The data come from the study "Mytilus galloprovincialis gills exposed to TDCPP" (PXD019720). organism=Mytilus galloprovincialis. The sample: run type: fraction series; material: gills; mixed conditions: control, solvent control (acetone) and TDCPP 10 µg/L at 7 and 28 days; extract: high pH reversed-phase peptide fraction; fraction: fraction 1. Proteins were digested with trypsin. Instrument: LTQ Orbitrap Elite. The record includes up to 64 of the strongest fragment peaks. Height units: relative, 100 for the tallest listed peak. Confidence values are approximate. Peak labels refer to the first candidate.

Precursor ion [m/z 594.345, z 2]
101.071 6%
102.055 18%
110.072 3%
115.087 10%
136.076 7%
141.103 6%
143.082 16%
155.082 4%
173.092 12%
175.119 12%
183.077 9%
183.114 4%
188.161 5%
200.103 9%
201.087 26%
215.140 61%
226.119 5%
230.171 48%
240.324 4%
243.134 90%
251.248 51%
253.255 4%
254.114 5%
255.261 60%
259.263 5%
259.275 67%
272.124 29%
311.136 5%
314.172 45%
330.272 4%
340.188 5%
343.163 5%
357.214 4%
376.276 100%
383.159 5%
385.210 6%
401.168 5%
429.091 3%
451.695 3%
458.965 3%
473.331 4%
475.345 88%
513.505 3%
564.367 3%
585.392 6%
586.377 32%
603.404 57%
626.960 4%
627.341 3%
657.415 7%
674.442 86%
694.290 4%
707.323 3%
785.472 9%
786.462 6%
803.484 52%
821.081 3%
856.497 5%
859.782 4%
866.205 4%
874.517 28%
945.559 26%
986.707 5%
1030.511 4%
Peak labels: y1 (376.28), b2 (243.13), y2 (475.35), y4 (674.44), a2 (215.14), y3 (603.40), y5 (803.48), tag ion (230.17), b3 (314.17), y3-NH3 (586.38), int EAA (272.12), y6 (874.52), int EA (201.09), y7 (945.56), immonium E (102.06), int AA (143.08), int EA-CO (173.09), int AA-CO (115.09), int AQ (200.10), int EA-H2O (183.08), y5-H2O (785.47), y4-NH3 (657.42), y5-NH3 (786.46), y3-H2O (585.39), immonium Q (101.07), b4 (385.21), int EAA-H2O (254.11), int EAAE (401.17), int AAEA (343.16), a4 (357.21)
Candidate peptides:
1. LEAAEAQVK(tmt) 0.99
Mods: a TMT 6/10/11-plex tag on K9 | Matched intensity: 74% | Bond coverage: 7 of 8 | Residues the ladder does not order: L1-E2